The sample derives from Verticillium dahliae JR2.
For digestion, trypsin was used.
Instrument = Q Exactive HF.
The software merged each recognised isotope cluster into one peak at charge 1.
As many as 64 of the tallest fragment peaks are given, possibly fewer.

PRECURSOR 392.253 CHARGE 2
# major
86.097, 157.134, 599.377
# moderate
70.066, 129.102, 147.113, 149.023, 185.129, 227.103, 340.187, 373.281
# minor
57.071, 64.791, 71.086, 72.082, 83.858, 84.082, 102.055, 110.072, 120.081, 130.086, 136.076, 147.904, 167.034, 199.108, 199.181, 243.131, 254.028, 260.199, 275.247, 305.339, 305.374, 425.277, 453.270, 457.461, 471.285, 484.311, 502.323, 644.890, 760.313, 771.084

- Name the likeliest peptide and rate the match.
  ALPELLK (98%)

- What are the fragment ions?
  147.11: y1; 260.20: y2; 373.28: y3; 502.32: y4; 599.38: y5; 185.13: b2; 129.10: y1-H2O; 130.09: y1-NH3; 484.31: y4-H2O; 157.13: a2; 199.11: int(PE-CO); 227.10: int(PE); 340.19: int(LPE); 453.27: int(LPEL); 70.07: immonium P; 84.08: immonium K-NH3; 86.10: immonium L/I; 102.06: immonium E